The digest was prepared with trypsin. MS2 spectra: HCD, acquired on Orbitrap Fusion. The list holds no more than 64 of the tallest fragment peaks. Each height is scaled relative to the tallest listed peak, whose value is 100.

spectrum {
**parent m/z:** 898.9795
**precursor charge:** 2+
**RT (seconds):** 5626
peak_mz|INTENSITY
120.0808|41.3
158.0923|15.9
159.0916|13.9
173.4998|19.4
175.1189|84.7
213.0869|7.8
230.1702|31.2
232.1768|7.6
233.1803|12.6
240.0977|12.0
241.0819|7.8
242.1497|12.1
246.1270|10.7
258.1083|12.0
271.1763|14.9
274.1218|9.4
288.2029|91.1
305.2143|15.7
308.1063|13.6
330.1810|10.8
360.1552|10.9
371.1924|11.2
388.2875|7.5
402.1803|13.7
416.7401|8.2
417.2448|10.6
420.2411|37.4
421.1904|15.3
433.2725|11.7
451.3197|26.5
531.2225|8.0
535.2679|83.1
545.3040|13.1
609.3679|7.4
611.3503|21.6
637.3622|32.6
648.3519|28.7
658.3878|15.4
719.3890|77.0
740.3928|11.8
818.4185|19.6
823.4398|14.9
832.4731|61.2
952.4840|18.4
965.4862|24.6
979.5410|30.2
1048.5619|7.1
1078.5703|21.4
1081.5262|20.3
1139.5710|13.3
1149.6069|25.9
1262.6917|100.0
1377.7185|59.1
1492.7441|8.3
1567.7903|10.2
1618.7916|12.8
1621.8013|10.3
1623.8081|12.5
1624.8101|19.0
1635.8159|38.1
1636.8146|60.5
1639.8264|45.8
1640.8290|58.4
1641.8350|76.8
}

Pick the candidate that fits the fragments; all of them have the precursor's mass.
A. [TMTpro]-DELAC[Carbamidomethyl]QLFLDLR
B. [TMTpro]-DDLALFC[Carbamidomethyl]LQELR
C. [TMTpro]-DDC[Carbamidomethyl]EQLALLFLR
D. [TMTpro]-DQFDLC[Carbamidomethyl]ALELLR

B: [TMTpro]-DDLALFC[Carbamidomethyl]LQELR. The matched b and y ions number 4 for A, 18 for B, 6 for C and 4 for D.

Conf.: firm, 99%
Fragment assignments:
ion	m/z
y10	1262.69
y2	288.20
y1	175.12
b2	535.27
b4	719.39
b5	832.47
y11	1377.72
imm F	120.08
b1	420.24
b6	979.54
b3	648.35
y9	1149.61
y7	965.49
y8	1078.57
y6	818.42
y1-NH3	158.09
whole tag	305.21
y5	658.39
internal LFC[Carbamidomethyl]	421.19
y2-NH3	271.18
internal C[Carbamidomethyl]LQ	402.18
internal FC[Carbamidomethyl]	308.11
b7	1139.57
y4	545.30
internal LQ	242.15
internal QE	258.11
internal QE-H2O	240.10
internal LQE	371.19
internal C[Carbamidomethyl]L-CO	246.13
y3	417.24
internal C[Carbamidomethyl]L	274.12
internal C[Carbamidomethyl]LQE	531.22